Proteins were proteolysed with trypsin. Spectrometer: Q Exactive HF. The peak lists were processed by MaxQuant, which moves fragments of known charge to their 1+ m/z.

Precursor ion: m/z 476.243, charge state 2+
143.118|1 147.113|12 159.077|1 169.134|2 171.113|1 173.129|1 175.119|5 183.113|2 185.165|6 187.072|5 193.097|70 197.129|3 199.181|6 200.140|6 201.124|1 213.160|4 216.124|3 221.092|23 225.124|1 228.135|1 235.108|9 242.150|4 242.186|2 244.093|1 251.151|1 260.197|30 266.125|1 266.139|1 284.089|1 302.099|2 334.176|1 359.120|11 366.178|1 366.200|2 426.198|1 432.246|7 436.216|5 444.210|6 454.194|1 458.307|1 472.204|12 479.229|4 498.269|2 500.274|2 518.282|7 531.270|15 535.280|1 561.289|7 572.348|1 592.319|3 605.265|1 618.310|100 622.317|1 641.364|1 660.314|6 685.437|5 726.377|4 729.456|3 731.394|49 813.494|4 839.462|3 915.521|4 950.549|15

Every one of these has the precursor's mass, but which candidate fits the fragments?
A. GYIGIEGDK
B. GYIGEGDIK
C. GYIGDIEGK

B, that is, GYIGEGDIK.

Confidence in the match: 99%
Identified fragments: int. IG-CO at 143.118, y1 at 147.113, int. GE-CO at 159.077, int. IG at 171.113, int. GE at 187.072, a2 at 193.097, b2 at 221.092, y2-H2O at 242.186, int. GEG at 244.093, y2 at 260.197, int. EGD-H2O at 284.089, int. EGD at 302.099, b3 at 334.176, int. GEGD at 359.120, y7++ at 366.200, y4 at 432.246, y5 at 561.289, y6 at 618.310, y7 at 731.394